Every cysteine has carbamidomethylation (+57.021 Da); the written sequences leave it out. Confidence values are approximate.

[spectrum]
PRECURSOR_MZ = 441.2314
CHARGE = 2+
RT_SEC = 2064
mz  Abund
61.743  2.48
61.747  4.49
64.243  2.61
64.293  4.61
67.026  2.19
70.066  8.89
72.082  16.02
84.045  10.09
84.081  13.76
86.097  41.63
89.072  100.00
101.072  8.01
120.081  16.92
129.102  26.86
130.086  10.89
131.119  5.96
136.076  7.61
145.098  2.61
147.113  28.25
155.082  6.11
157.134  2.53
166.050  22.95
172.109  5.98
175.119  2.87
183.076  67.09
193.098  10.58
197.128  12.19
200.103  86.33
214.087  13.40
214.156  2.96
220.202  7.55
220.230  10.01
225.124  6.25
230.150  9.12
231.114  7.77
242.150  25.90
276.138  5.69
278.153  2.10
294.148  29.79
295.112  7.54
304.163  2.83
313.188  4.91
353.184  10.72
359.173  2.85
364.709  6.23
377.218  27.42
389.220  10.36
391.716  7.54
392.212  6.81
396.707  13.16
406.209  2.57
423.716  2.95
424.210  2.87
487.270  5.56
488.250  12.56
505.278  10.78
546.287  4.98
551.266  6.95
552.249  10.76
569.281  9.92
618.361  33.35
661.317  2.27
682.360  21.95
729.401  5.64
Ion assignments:
m/z 147.113: y1 +K
m/z 294.148: y2 +M(+15.99)
m/z 569.281: y4 +QF
m/z 682.360: y5 +L
m/z 200.103: b2 +AQ
m/z 313.188: b3 +L
m/z 129.102: y1-H2O
m/z 130.086: y1-NH3
m/z 230.150: y2-CH4SO
m/z 276.138: y2-H2O
m/z 377.218: y3-CH4SO
m/z 505.278: y4-CH4SO
m/z 551.266: y4-H2O
m/z 552.249: y4-NH3
m/z 618.361: y5-CH4SO
m/z 183.076: b2-NH3
m/z 172.109: a2
m/z 389.220: int(LQF)
m/z 84.045: Q-NH3 immonium
m/z 84.081: K-NH3 immonium
m/z 86.097: L/I immonium
m/z 101.072: Q immonium
m/z 120.081: F immonium
Rank 1: AQLQFM(+15.99)K (90%)
PTMs: oxidation on M6
Chemical formula: C39H64N10O11S
Theoretical neutral mass: 880.4477 Da
Intensity explained: 56%
Protein: Cytochrome c oxidase assembly factor 3, mitochondrial (Ccdc56, P0DKM0)
Neutral mass: 880.448 Da
Residues the ladder does not order: A1-Q2, Q4-F5

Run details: The sample material stems from Drosophila melanogaster. Dissected flight muscle (30 flies per sample) processed with iST kit (trypsin); peptides separated on 25 cm C18 nanoLC column, 100 min gradient; Q Exactive HF, data-dependent top-10 acquisition, label-free. Digestion was done with trypsin. The fragmentation method was HCD, and the measurements were made on Q Exactive HF.